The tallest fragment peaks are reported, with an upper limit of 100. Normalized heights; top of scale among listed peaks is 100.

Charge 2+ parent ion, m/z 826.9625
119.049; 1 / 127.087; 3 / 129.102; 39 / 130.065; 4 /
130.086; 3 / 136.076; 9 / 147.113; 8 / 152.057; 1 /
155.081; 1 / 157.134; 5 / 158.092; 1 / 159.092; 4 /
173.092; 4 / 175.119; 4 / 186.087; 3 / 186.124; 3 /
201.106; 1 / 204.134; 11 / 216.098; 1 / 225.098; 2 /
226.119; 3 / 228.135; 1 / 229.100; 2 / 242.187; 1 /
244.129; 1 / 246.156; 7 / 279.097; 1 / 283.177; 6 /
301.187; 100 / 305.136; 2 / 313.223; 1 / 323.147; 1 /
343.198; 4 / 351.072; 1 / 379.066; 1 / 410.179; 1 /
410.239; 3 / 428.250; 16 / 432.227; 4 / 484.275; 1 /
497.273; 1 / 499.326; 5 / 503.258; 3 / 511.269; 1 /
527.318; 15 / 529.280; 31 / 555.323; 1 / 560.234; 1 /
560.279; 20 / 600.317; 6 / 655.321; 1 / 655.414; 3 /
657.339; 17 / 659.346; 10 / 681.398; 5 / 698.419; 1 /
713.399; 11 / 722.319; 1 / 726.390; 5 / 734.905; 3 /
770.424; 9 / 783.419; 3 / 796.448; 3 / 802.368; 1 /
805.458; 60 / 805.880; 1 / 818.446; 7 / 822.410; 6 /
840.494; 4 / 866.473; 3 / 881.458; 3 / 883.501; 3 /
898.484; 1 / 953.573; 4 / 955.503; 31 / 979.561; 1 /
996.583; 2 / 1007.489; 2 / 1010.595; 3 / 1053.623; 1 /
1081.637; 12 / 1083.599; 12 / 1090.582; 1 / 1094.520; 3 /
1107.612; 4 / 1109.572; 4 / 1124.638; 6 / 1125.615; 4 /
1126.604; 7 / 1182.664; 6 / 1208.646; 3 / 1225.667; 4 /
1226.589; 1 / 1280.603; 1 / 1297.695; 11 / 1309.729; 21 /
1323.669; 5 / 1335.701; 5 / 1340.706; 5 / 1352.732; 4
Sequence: ALKDVK(carb)GQIGAPMPGK
Probability: 90%
Calculated monoisotopic mass: 1651.9080 Da | Error: +1.5 ppm | Intensity explained: 61% | Bond coverage: 14 of 15 | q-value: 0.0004 | Species: Homo sapiens | Measured neutral mass: 1651.910 Da | Order not fixed by the main ion series: A1-L2
Fragment ions: 147.113 [y1 +K]; 204.134 [y2 +G]; 301.187 [y3 +P]; 432.227 [y4 +M]; 529.280 [y5 +P]; 600.317 [y6 +A]; 657.339 [y7 +G]; 770.424 [y8 +I]; 898.484 [y9 +Q]; 955.503 [y10 +G]; 1126.604 [y11 +K(carb)]; 1225.667 [y12 +V]; 1340.706 [y13 +D]; 734.905 [y14²⁺ +K]; 313.223 [b3 +ALK]; 428.250 [b4 +D]; 527.318 [b5 +V]; 698.419 [b6 +K(carb)]; 883.501 [b8 +GQ]; 996.583 [b9 +I]; 1124.638 [b11 +GA]; 1352.732 [b13 +PM]; 129.102 [y1-H2O]; 130.086 [y1-NH3]; 186.124 [y2-H2O]; 283.177 [y3-H2O]; 881.458 [y9-NH3]; 1109.572 [y11-NH3]; 1208.646 [y12-NH3]; 1323.669 [y13-NH3]; 726.390 [y14-NH3²⁺]; 410.239 [b4-H2O]; 681.398 [b6-NH3]; 866.473 [b8-NH3]; 979.561 [b9-NH3]; 1107.612 [b11-NH3]; 1335.701 [b13-NH3]; 157.134 [a2]; 499.326 [a5]; 818.446 [precursor-NH3²⁺]; 127.087 [int PG-CO]; 155.081 [int PG]; 158.092 [int GQ-CO]; 186.087 [int GQ]; 201.106 [int PM-CO]; 226.119 [int GAP]; 229.100 [int PM]; 242.187 [int LK]; 244.129 [int KD]; 343.198 [int KDV]

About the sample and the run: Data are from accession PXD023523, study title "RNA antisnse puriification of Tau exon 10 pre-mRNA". This sample is of Homo sapiens origin. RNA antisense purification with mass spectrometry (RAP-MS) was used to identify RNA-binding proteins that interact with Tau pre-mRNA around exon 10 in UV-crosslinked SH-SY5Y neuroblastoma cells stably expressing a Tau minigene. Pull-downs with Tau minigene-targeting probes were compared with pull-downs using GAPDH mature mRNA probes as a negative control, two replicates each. Sample conditions: strain: SH-SY5Y; material: cells; genotype: stably expressing Tau minigene; treatment: Tau minigene pre-mRNA probe pull-down; extract: RNA antisense purification after UV crosslinking. Digestion enzyme: trypsin. Run on Q Exactive HF, fragmented with HCD.